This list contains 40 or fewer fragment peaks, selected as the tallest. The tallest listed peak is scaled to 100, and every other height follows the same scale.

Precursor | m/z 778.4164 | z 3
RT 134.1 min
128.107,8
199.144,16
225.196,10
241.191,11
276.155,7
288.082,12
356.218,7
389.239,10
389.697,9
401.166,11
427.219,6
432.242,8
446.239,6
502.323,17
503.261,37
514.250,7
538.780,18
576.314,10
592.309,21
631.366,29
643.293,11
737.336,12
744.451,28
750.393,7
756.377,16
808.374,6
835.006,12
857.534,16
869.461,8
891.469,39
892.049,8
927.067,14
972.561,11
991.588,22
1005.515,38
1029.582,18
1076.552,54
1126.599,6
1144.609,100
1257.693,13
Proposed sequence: (ac)-LIAHDWLNALDGDLIELLEK (favoured)
Precursor neutral mass: 2332.227 Da
Peak labels: 276.155 y2, 389.239 y3, 502.323 y4, 631.366 y5, 744.451 y6, 857.534 y7, 972.561 y8, 1029.582 y9, 1144.609 y10, 1257.693 y11, 592.309 b5, 389.697 b6 2+, 891.469 b7, 446.239 b7 2+, 1005.515 b8, 503.261 b8 2+, 1076.552 b9, 538.780 b9 2+, 1126.599 y10-H2O, 128.107 a1, 241.191 a2, 288.082 int. DGD, 356.218 int. LIE, 401.166 int. LDGD

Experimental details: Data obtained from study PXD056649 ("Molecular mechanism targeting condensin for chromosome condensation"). This sample is of Saccharomyces cerevisiae origin. Conditions of this sample: material: recombinant Sgo1 (350-590) with Ycg1 (6-932, delta 499-555)-Brn1 (384-529); treatment: BS3 crosslinking; extract: gel band, trypsin digest. Digestion was done with trypsin. Measurements were performed with Orbitrap Fusion Lumos as the instrument.